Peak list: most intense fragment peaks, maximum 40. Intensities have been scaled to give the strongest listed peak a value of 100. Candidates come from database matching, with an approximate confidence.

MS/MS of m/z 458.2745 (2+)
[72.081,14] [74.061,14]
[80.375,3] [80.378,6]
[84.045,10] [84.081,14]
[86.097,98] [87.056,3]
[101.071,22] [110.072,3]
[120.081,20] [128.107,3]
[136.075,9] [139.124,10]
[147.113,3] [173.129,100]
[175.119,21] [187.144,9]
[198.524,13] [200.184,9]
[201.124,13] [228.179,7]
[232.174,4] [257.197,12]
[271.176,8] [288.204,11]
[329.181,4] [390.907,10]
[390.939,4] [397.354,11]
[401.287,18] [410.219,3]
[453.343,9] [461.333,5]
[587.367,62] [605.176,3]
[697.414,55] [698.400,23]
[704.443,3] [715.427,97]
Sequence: SIQWLLR
Est. probability: 0.99
PTMs: none | Elemental formula: C43H70N12O10 | Share of listed intensity explained: 65% | Cleavages seen: 5 of 6 | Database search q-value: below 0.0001 | Precursor neutral mass: 914.534 Da
Peak annotations: a2 (173.129); L/I immonium (86.097); y5 (715.427); y4 (587.367); y5-NH3 (698.400); Q immonium (101.071); y1 (175.119); y3 (401.287); b2 (201.124); y2 (288.204); Q-NH3 immonium (84.045); y2-NH3 (271.176); b3 (329.181)

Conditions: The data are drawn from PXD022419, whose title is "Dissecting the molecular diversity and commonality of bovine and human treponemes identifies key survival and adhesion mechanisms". The sample: organism: Treponema phagedenis; material: cell pellet. Protease: trypsin. Acquisition was done on Q Exactive.